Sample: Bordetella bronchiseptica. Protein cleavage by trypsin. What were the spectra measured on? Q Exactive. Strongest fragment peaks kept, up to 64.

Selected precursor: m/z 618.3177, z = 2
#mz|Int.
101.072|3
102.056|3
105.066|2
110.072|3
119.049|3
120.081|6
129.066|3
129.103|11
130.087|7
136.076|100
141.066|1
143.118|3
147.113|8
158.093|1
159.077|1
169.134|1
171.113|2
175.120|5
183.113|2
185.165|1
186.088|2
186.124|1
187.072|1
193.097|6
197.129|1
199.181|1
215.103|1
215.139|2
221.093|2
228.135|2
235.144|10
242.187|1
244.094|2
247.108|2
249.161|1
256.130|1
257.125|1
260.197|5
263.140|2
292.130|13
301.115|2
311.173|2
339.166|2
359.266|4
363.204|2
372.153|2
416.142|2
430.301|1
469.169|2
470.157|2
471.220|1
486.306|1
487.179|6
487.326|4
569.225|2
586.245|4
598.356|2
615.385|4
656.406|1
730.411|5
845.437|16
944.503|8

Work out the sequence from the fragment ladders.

Precursor m/z = 618.3177, charge = 2+, neutral mass = 1234.621 Da.

y series, read from the C-terminus, beginning at water plus a proton (19.018):
y1 147.113: +128.095 = K
y2 260.197: +113.084 = L/I
y3 359.266: +99.069 = V
y4 430.301: +71.035 = A
y5 487.326: +57.025 = G
y6 615.385: +128.059 = Q
y7 730.411: +115.026 = D
y8 845.437: +115.026 = D
y9 944.503: +99.066 = V
MH+ exceeds the last y ion by 291.13, corresponding to a gap that may be Q + Y (this step gives no order)

b ions in order from the N-terminus, measured from a proton (1.007):
b(n) 129.066: +128.059 = a gap that may be Q, or A + G (this step gives no order)
b(n) 292.130: +163.064 = Y

Combined: (128.059 Da)YVDDQGAVLK. These steps give only the mass of each gap. L stands for leucine or isoleucine, which have the same mass.

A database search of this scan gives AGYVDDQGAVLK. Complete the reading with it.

- AG: calculated 128.059, observed 128.059
Whole peptide: calculated 1234.619 Da, measured 1234.621.

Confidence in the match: 99%
Marked peaks: 147.113 y1, 260.197 y2, 359.266 y3, 430.301 y4, 487.326 y5, 615.385 y6, 730.411 y7, 845.437 y8, 944.503 y9, 129.066 b2, 292.130 b3, 129.103 y1-H2O, 130.087 y1-NH3, 242.187 y2-H2O, 598.356 y6-NH3, 101.072 a2, 143.118 int. AV-CO, 158.093 int. QG-CO, 171.113 int. AV, 186.088 int. QG, 193.097 int. GY-CO, 215.103 int. VD, 221.093 int. GY, 228.135 int. GAV, 235.144 int. YV-CO, 244.094 int. DQ, 257.125 int. QGA, 263.140 int. YV, 301.115 int. DQG, 372.153 int. DQGA, 416.142 int. DDQG, 136.076 imm(Y)